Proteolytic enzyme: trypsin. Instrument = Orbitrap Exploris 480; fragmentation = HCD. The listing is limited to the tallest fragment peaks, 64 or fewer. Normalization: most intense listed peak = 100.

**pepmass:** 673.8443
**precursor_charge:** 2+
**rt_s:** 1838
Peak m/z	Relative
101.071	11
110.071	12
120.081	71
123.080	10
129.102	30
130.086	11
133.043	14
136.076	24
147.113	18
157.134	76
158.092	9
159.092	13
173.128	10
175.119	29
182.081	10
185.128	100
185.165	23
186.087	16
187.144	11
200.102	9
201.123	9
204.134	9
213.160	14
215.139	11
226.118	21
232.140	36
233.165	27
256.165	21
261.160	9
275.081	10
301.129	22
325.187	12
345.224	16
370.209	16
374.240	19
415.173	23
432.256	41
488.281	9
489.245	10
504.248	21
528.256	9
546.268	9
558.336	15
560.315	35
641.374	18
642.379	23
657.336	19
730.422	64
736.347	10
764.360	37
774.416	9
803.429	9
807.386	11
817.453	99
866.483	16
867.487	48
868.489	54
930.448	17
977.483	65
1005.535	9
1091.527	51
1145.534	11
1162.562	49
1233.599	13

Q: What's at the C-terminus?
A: Arginine (R).

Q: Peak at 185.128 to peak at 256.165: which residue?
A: Difference 71.037, in line with alanine (A) (residue mass 71.037).

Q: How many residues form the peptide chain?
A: Number of residues: 13.

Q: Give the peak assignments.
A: [(175.119, "y1 +R"), (232.140, "y2 +G"), (345.224, "y3 +L"), (432.256, "y4 +S"), (560.315, "y5 +Q"), (730.422, "y7 +GL"), (817.453, "y8 +S"), (977.483, "y9 +C(+57.02)"), (489.245, "y9^2+"), (1091.527, "y10 +N"), (546.268, "y10^2+"), (1162.562, "y11 +A"), (1233.599, "y12 +A"), (185.128, "b2 +LA"), (256.165, "b3 +A"), (370.209, "b4 +N"), (158.092, "y1-NH3"), (1145.534, "y11-NH3"), (157.134, "a2"), (173.128, "int. SL-CO"), (186.087, "int. AN"), (201.123, "int. SL"), (275.081, "int. NC(+57.02)"), (101.071, "imm Q"), (133.043, "imm C(cam)")]

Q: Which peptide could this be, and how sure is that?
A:
1) LAANC(+57.02)SGLQSLGR	99%

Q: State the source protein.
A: Dynein regulation protein LC7 (C0Q91_05000, A0A126Y397, Streptomyces albidoflavus), residues 50 to 62.

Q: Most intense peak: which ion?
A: Ion b2 is the peak at m/z 185.128: the first 2 residues (LA), charge 1+.

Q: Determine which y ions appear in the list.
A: y1, y2, y3, y4, y5, y7, y8, y9, y10, y11 and y12.